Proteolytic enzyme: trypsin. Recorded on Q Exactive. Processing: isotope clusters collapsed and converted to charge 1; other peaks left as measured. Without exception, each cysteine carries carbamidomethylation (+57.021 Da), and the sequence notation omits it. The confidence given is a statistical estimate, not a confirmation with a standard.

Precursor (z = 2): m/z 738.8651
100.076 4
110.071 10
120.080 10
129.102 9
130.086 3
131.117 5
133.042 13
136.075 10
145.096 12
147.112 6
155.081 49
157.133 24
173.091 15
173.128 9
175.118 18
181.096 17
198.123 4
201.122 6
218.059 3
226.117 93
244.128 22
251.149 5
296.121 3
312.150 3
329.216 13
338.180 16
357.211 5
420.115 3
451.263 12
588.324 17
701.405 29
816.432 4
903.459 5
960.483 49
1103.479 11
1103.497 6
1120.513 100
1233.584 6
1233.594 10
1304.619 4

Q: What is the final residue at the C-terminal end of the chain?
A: Arginine, symbol R.

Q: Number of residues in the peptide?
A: Peptide length = 13 residues.

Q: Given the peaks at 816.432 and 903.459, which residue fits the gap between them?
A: Gap: 87.027 | Match: serine (S) | Residue mass: 87.032

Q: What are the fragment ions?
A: y1 (175.118) | y2 (338.180) | y3 (451.263) | y4 (588.324) | y5 (701.405) | y6 (816.432) | y7 (903.459) | y8 (960.483) | y9 (1120.513) | y10 (1233.594) | b2 (173.091) | b3 (244.128) | b4 (357.211) | y9-NH3 (1103.497) | b2-H2O (155.081) | b3-H2O (226.117) | a2 (145.096) | a4 (329.216) | internal-CG (218.059) | internal-LH (251.149) | internal-CGSD (420.115) | immonium H (110.071) | immonium C(cam) (133.042) | immonium Y (136.075)

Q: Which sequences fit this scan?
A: ATAICGSDLHLYR
Probability correct: 99%